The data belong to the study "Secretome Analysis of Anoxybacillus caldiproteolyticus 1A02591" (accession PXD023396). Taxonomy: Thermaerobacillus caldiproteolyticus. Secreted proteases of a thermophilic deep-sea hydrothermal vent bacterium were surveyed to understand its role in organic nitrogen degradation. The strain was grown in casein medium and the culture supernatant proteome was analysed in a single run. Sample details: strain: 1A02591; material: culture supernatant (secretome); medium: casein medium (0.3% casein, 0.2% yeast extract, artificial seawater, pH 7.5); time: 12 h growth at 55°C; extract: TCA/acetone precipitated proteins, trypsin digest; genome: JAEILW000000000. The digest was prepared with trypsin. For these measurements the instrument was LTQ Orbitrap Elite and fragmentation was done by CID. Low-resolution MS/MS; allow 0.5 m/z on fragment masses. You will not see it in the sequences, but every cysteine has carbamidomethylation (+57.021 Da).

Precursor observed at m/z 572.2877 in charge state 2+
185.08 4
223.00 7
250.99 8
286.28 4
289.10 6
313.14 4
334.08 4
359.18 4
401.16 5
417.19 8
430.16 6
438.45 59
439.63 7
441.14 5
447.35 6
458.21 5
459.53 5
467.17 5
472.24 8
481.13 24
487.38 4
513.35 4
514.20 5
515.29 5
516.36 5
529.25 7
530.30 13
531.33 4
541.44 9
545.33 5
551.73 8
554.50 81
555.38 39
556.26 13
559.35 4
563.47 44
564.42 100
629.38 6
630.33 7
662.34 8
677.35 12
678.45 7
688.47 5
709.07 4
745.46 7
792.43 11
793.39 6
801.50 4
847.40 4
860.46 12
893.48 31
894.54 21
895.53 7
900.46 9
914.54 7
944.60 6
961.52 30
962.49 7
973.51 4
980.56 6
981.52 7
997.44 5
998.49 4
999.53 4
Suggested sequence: YSTDFIQAAK (confidence 99%)
Mods: none; Formula: C52H78N12O17; Calculated monoisotopic mass: 1142.5608 Da; Error: +0.1 ppm; Intensity explained: 34%; Cleavages seen: 8 of 9; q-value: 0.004; Protein: 3-hydroxybutyryl-CoA dehydrogenase (HNR31_001948, A0A7V9Z755); Species: Thermaerobacillus caldiproteolyticus; Residues the ladder does not order: none
Peak labels: 289.10: y3; 417.19: y4; 530.30: y5; 677.35: y6; 792.43: y7; 893.48: y8; 980.56: y9; 250.99: b2; 467.17: b4; 997.44: b9; 513.35: y5-NH3; 438.45: y8-H2O^2+; 334.08: b3-H2O; 223.00: a2; 563.47: precursor-H2O^2+; 531.33: y5 isotope; 678.45: y6 isotope; 793.39: y7 isotope; 894.54: y8 isotope